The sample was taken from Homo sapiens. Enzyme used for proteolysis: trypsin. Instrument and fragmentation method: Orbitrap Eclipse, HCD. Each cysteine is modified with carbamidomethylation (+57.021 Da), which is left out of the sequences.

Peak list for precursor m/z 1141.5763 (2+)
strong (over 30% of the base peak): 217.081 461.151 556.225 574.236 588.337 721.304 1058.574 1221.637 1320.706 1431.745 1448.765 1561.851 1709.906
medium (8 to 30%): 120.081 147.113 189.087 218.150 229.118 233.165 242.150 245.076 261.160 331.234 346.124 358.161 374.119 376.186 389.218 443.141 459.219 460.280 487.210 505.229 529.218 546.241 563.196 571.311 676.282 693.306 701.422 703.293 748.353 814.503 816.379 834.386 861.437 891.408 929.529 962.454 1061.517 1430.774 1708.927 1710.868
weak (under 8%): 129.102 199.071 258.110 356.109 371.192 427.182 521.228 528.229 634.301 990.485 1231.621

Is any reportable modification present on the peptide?
No, none.

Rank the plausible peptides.
SEEDLFLQVYEDLIQELAK, probability 0.99

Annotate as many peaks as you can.
147.11: y1; 218.15: y2; 331.23: y3; 460.28: y4; 588.34: y5; 701.42: y6; 814.50: y7; 929.53: y8; 1058.57: y9; 1221.64: y10; 1320.71: y11; 1448.77: y12; 1561.85: y13; 1708.93: y14; 217.08: b2; 346.12: b3; 461.15: b4; 574.24: b5; 721.30: b6; 834.39: b7; 962.45: b8; 1061.52: b9; 129.10: y1-H2O; 571.31: y5-NH3; 1431.75: y12-NH3; 199.07: b2-H2O; 443.14: b4-H2O; 556.23: b5-H2O; 703.29: b6-H2O; 816.38: b7-H2O; 189.09: a2; 546.24: a5; 693.31: a6; 229.12: DL internal; 233.17: LF-CO internal; 242.15: LQ internal; 245.08: ED internal; 258.11: QE internal; 261.16: LF internal; 356.11: EED-H2O internal; 358.16: EDL internal; 371.19: IQE internal; 374.12: EED internal; 376.19: DLF internal; 389.22: FLQ internal; 505.23: EDLF internal; 521.23: YEDL internal; 120.08: F immonium